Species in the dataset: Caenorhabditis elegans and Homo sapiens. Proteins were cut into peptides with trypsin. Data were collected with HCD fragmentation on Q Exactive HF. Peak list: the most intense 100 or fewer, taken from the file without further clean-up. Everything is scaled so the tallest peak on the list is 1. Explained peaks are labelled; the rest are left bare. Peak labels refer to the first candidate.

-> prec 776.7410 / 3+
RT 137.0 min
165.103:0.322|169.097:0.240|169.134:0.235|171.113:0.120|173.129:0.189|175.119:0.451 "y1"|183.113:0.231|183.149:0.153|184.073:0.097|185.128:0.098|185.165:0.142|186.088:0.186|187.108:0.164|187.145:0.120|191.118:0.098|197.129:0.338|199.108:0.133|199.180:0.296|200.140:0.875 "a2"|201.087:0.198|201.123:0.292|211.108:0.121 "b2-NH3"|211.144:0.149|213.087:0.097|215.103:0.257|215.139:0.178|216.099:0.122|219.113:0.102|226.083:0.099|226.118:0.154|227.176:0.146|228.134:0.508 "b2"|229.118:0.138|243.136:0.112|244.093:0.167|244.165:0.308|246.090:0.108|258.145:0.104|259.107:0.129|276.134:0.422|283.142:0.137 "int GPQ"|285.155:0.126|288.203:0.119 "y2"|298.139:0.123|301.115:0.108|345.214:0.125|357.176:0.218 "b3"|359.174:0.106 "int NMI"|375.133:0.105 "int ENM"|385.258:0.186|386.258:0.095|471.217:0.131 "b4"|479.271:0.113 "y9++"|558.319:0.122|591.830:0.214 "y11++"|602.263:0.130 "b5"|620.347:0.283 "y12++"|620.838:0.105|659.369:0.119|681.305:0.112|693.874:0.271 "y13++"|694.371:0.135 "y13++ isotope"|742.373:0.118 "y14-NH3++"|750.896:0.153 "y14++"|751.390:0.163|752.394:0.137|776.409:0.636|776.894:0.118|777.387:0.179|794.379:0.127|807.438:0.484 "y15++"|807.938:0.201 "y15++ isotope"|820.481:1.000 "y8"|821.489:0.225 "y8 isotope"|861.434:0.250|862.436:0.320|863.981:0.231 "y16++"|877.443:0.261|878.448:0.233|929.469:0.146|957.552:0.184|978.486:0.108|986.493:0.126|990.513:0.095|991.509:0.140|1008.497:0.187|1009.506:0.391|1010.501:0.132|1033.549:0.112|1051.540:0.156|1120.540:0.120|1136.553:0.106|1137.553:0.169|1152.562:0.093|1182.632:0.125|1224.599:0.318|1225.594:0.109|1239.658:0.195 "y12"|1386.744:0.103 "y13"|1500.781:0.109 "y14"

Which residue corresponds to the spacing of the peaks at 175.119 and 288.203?
It works out to 113.084, which fits leucine or isoleucine (L/I) (residue mass 113.084).

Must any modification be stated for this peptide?
No, none.

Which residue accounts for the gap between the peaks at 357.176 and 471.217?
The gap amounts to 114.041; the matching residue is asparagine (N) at residue mass 114.043.

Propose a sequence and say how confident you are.
1. NLENMILNFGPQHPAAHGVLR: almost certain, 99%

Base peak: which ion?
m/z 820.481 = y8; the last 8 residues (PAAHGVLR), charge 1+.

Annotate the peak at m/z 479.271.
The peak at m/z 479.271 is the ion y9++, which here means the last 9 residues (HPAAHGVLR), charge 2+.

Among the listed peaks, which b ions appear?
b2, b3, b4 and b5.

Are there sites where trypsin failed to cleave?
Count: 0.